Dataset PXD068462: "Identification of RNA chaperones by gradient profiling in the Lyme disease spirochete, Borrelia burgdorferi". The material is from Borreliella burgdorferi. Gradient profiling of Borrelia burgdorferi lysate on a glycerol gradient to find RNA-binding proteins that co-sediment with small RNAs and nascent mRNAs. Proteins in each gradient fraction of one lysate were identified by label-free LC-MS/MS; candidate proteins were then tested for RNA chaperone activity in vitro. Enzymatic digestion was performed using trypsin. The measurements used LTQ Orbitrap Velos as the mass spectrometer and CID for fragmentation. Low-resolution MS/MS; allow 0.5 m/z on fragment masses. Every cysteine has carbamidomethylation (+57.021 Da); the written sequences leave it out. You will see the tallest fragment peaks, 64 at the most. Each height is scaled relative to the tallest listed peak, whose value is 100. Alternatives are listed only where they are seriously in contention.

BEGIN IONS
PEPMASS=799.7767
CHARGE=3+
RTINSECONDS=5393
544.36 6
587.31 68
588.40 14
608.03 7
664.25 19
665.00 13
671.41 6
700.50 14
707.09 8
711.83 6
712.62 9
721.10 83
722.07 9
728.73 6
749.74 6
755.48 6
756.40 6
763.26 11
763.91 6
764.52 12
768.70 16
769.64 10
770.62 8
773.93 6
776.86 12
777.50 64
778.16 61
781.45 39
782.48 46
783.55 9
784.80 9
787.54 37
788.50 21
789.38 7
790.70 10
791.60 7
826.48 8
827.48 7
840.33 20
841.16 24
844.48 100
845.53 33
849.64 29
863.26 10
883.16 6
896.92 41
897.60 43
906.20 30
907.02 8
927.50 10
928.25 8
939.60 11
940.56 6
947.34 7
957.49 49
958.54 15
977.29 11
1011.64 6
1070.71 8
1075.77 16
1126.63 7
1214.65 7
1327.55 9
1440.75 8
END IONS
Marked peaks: 587.31 (y5) | 700.50 (y6) | 787.54 (y7) | 844.48 (y8) | 957.49 (y9) | 1070.71 (y10) | 863.26 (y16²⁺) | 927.50 (y17²⁺) | 977.29 (y18²⁺) | 544.36 (b5) | 1214.65 (b11) | 608.03 (b11²⁺) | 1327.55 (b12) | 664.25 (b12²⁺) | 1440.75 (b13) | 721.10 (b13²⁺) | 777.50 (b14²⁺) | 849.64 (b16²⁺) | 906.20 (b17²⁺) | 1075.77 (b20²⁺) | 826.48 (y8-H2O) | 939.60 (y9-H2O) | 711.83 (b13-H2O²⁺) | 768.70 (b14-H2O²⁺) | 896.92 (b17-H2O²⁺) | 588.40 (y5 isotope) | 788.50 (y7 isotope) | 845.53 (y8 isotope) | 958.54 (y9 isotope)
Putative peptide: SDEIVEGENLKILIGSLPIETK
Certainty: 99%
Other candidates: none close
Calculated monoisotopic mass: 2396.3050 Da | Precursor error: +1.4 ppm | Backbone bonds with an ion: 11 of 21 | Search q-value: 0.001 | Residues the ladder does not order: S1-I4, G7-K11, P18-E20, T21-K22